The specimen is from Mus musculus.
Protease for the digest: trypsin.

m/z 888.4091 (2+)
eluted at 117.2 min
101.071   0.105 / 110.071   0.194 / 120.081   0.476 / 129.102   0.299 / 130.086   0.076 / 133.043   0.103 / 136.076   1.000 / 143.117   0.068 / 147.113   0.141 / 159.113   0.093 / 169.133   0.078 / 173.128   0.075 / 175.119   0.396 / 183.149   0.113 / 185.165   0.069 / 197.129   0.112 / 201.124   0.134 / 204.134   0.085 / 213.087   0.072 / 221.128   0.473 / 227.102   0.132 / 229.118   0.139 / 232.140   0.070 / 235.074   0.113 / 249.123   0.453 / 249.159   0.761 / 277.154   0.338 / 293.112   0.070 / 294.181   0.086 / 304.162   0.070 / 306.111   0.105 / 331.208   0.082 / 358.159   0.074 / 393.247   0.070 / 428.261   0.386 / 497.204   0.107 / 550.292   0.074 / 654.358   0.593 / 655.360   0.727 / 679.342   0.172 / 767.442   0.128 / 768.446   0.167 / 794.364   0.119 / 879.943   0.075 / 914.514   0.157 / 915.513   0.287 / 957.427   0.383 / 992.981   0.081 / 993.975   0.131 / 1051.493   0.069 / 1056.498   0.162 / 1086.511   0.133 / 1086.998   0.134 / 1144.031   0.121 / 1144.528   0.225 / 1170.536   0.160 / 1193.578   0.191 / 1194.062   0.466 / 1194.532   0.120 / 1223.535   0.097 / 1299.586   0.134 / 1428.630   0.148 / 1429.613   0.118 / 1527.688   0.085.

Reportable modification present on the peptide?
Yes, the peptide carries deamidation on Q4.

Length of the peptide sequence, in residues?
It has 14 residues.

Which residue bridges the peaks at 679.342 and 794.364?
Gap: 115.022 | Match: aspartate (D) | Residue mass: 115.027

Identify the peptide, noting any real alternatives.
1. TFVQ(deam)ENVYDEFVER	high

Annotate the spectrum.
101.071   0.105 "unassigned" / 110.071   0.194 "unassigned" / 120.081   0.476 "imm F" / 129.102   0.299 "unassigned" / 130.086   0.076 "unassigned" / 133.043   0.103 "unassigned" / 136.076   1.000 "imm Y" / 143.117   0.068 "unassigned" / 147.113   0.141 "unassigned" / 159.113   0.093 "unassigned" / 169.133   0.078 "unassigned" / 173.128   0.075 "unassigned" / 175.119   0.396 "y1" / 183.149   0.113 "unassigned" / 185.165   0.069 "unassigned" / 197.129   0.112 "unassigned" / 201.124   0.134 "unassigned" / 204.134   0.085 "unassigned" / 213.087   0.072 "unassigned" / 221.128   0.473 "a2" / 227.102   0.132 "unassigned" / 229.118   0.139 "unassigned" / 232.140   0.070 "unassigned" / 235.074   0.113 "unassigned" / 249.123   0.453 "b2" / 249.159   0.761 "unassigned" / 277.154   0.338 "unassigned" / 293.112   0.070 "unassigned" / 294.181   0.086 "unassigned" / 304.162   0.070 "y2" / 306.111   0.105 "unassigned" / 331.208   0.082 "unassigned" / 358.159   0.074 "internal VQ(deam)E" / 393.247   0.070 "unassigned" / 428.261   0.386 "unassigned" / 497.204   0.107 "unassigned" / 550.292   0.074 "y4" / 654.358   0.593 "unassigned" / 655.360   0.727 "unassigned" / 679.342   0.172 "y5" / 767.442   0.128 "unassigned" / 768.446   0.167 "unassigned" / 794.364   0.119 "y6" / 879.943   0.075 "unassigned" / 914.514   0.157 "unassigned" / 915.513   0.287 "unassigned" / 957.427   0.383 "y7" / 992.981   0.081 "unassigned" / 993.975   0.131 "unassigned" / 1051.493   0.069 "unassigned" / 1056.498   0.162 "y8" / 1086.511   0.133 "unassigned" / 1086.998   0.134 "unassigned" / 1144.031   0.121 "unassigned" / 1144.528   0.225 "unassigned" / 1170.536   0.160 "y9" / 1193.578   0.191 "unassigned" / 1194.062   0.466 "unassigned" / 1194.532   0.120 "unassigned" / 1223.535   0.097 "unassigned" / 1299.586   0.134 "y10" / 1428.630   0.148 "y11" / 1429.613   0.118 "unassigned" / 1527.688   0.085 "y12".

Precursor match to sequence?
That is an error of -0.8 ppm, since the calculated m/z is 888.4098.

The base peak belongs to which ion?
m/z 136.076 is assigned as imm Y, that is, the immonium ion of tyrosine.

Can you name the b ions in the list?
b2.

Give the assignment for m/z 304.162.
That's y2 at m/z 304.162, in other words the last 2 residues (ER), charge 1+.